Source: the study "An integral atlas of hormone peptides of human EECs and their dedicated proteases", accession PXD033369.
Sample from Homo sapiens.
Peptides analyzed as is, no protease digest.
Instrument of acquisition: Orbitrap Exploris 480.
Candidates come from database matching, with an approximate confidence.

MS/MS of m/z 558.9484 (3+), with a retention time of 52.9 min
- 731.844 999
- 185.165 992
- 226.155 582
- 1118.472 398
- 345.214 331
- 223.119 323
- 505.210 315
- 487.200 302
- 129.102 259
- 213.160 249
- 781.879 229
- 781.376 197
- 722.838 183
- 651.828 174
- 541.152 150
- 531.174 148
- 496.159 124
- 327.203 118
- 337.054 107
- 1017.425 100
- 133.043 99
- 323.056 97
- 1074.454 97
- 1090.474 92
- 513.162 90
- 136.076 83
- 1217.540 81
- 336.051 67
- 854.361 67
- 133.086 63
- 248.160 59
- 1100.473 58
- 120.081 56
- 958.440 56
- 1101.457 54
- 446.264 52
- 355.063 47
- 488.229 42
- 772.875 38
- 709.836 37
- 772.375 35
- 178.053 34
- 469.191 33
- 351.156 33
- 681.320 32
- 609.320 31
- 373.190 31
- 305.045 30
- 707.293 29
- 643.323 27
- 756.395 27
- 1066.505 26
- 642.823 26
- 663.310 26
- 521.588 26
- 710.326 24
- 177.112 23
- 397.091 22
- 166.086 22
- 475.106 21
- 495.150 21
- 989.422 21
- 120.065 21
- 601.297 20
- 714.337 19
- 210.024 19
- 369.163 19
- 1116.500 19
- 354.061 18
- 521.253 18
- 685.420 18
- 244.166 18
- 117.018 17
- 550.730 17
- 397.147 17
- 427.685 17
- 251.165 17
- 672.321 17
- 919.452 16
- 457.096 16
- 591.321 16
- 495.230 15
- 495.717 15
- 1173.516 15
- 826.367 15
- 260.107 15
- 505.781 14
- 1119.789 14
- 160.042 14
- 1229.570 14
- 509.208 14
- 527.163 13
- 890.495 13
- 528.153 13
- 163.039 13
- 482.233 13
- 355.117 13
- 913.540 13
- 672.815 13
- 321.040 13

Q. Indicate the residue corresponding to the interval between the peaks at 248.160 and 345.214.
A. The two peaks differ by 97.054; this matches proline (P), residue mass 97.053.

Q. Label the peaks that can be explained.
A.
- 120.065: y1
- 120.081: F immonium
- 133.043: C(cam) immonium
- 136.076: Y immonium
- 185.165: a2
- 213.160: b2
- 226.155: int(PK)
- 248.160: y2
- 260.107: int(VC[Carbamidomethyl])
- 327.203: y3-H2O
- 345.214: y3
- 373.190: b3
- 446.264: y4
- 488.229: y12³⁺
- 521.253: y13³⁺
- 521.588: y13³⁺ M+1
- 591.321: y5-H2O
- 609.320: y5
- 642.823: y11-H2O²⁺
- 643.323: y11-NH3²⁺
- 651.828: y11²⁺
- 714.337: b12²⁺
- 722.838: y12-H2O²⁺
- 731.844: y12²⁺
- 756.395: y6
- 772.375: b7
- 781.376: y13²⁺
- 781.879: y13²⁺ M+1
- 919.452: b8
- 1066.505: b9
- 1229.570: b10

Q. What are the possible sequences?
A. LVC[Carbamidomethyl]GERGFFYTPKT [0.99]